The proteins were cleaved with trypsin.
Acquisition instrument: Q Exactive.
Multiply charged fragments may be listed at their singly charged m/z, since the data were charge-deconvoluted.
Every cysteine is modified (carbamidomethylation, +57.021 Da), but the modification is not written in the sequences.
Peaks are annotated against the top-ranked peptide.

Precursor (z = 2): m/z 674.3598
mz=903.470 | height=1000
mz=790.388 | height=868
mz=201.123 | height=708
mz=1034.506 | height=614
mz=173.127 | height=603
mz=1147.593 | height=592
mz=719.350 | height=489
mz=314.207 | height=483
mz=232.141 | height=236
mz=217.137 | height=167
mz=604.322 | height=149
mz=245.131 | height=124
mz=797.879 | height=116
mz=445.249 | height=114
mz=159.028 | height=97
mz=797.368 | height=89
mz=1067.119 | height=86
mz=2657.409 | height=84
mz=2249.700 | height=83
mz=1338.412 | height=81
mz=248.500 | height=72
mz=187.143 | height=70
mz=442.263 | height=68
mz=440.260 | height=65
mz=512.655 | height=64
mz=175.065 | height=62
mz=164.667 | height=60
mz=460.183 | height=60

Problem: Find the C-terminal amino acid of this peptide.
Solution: It is arginine (R).

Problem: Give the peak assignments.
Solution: 232.141 y2 | 604.322 y5 | 719.350 y6 | 790.388 y7 | 903.470 y8 | 1034.506 y9 | 1147.593 y10 | 201.123 b2 | 314.207 b3 | 445.249 b4 | 173.127 a2 | 217.137 int. LM-CO | 245.131 int. LM

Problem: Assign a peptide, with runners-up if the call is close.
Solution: TVLMLADQMIGR
Reliability: secure, 99%

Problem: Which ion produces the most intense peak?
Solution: For m/z 903.470, the assignment is y8: the last 8 residues (LADQMIGR), charge 1+.

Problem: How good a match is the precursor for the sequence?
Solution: The computed m/z is 674.3598; the error is therefore 0.0 ppm.

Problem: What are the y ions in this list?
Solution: y2, y5, y6, y7, y8, y9 and y10.

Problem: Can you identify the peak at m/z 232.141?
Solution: At m/z 232.141 the ion is y2, which denotes the last 2 residues (GR), charge 1+.